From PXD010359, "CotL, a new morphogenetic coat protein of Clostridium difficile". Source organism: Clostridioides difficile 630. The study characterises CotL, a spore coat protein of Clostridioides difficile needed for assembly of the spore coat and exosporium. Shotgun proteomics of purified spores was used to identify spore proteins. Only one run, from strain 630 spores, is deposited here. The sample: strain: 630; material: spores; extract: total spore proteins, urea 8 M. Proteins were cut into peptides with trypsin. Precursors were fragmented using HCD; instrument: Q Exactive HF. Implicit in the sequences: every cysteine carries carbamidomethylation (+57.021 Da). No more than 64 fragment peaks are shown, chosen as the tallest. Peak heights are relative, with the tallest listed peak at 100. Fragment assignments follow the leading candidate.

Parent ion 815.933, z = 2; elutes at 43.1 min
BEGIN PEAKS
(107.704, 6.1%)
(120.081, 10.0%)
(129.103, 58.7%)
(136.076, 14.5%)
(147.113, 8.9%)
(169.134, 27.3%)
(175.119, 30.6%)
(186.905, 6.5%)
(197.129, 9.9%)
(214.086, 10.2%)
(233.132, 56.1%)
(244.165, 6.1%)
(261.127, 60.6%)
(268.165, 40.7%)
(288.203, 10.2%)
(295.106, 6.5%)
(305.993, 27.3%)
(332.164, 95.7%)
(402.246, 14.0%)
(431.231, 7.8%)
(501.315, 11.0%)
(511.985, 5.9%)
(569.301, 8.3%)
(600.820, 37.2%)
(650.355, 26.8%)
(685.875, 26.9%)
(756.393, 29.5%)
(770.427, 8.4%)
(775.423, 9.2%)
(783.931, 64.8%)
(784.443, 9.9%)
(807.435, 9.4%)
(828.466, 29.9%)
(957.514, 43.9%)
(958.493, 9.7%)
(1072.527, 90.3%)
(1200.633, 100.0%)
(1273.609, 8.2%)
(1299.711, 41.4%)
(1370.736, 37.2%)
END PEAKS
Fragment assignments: 175.119 [y1 +R], 288.203 [y2 +L], 402.246 [y3 +N], 501.315 [y4 +V], 828.466 [y7 +NNV], 957.514 [y8 +E], 1200.633 [y10 +KD], 600.820 [y10^2], 1299.711 [y11 +V], 650.355 [y11^2], 1370.736 [y12 +A], 685.875 [y12^2], 261.127 [b2 +M[Oxidation]I], 332.164 [b3 +A], 431.231 [b4 +V], 197.129 [b2-CH4SO], 268.165 [b3-CH4SO], 233.132 [a2], 783.931 [prec-CH4SO^2]
Best candidate: M[Oxidation]IAVKDENNVVNLR
Conf.: 99%
Other contenders: n/a
Molecular formula: C68H119N21O23S
Theoretical neutral mass: 1629.8508 Da
Explained intensity: 67%
Source protein: Single-stranded DNA-binding protein (ssb, Q17ZY1)
Position in protein: 1-14
Neutral mass: 1629.851 Da